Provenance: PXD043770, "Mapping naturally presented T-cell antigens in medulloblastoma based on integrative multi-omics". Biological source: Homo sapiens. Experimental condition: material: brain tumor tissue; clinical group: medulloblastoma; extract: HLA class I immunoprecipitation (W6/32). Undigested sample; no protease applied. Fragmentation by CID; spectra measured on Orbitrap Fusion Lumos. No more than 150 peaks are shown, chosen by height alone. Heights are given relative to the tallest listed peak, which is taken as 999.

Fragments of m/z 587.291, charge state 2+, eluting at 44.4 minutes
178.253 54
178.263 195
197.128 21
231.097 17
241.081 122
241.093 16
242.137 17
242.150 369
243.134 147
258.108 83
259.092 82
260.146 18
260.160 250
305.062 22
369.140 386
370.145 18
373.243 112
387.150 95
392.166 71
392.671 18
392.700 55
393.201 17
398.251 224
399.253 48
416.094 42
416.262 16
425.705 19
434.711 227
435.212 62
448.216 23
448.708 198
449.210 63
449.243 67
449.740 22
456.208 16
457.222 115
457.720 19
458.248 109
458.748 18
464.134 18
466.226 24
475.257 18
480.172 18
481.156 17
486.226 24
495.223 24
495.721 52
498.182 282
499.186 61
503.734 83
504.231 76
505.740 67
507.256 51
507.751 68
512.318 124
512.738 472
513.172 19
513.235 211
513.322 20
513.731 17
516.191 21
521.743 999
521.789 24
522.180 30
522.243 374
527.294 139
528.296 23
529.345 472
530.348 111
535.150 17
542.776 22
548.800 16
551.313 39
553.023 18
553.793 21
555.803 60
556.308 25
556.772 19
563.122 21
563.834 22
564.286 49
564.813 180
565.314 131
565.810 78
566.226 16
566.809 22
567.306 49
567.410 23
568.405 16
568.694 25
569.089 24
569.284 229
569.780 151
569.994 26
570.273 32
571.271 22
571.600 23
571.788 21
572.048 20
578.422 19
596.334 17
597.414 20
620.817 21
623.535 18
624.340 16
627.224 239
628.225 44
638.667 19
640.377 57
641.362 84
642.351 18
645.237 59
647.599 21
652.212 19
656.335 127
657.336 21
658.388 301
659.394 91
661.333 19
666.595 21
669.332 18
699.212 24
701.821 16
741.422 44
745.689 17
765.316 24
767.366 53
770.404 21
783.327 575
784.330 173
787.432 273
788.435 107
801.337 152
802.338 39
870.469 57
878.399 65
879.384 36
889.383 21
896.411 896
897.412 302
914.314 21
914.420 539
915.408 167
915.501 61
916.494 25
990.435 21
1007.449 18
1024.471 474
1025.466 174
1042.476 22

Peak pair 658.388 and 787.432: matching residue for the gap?
Between the peaks lies a gap of 129.044, matching glutamate (E), for which the residue mass is 129.043.

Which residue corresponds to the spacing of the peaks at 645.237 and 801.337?
The difference is 156.100, which corresponds to arginine (R), residue mass 156.101.

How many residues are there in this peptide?
The peptide is 9 residues long.

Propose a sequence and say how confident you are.
EEQEERIQL
ID confidence: confident

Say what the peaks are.
231.097 a2, 241.081 b2-H2O, 242.150 y2-H2O, 243.134 y2-NH3, 258.108 int EQ, 259.092 b2, 260.160 y2, 369.140 b3-H2O, 370.145 b3-H2O iso1, 373.243 y3, 387.150 b3, 392.166 b6-H2O++, 392.671 b6-H2O++ iso1, 398.251 int RIQ, 399.253 int RIQ iso1, 448.708 b7-H2O++, 449.210 b7-H2O++ iso1, 449.243 y7-H2O++, 458.248 y7++, 458.748 y7++ iso1, 498.182 b4-H2O, 499.186 b4-H2O iso1, 512.318 y4-NH3, 512.738 b8-H2O++, 513.235 b8-H2O++ iso1, 516.191 b4, 521.743 b8++, 522.243 b8++ iso1, 527.294 int ERIQ, 528.296 int ERIQ iso1, 529.345 y4, 530.348 y4 iso1, 627.224 b5-H2O, 628.225 b5-H2O iso1, 640.377 y5-H2O, 641.362 y5-NH3, 645.237 b5, 658.388 y5, 659.394 y5 iso1, 770.404 y6-NH3, 783.327 b6-H2O, 784.330 b6-H2O iso1, 787.432 y6, 788.435 y6 iso1, 801.337 b6, 802.338 b6 iso1, 896.411 b7-H2O, 897.412 b7-H2O iso1, 914.420 b7, 1024.471 b8-H2O, 1025.466 b8-H2O iso1, 1042.476 b8

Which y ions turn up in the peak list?
y2, y3, y4, y5, y6 and y7.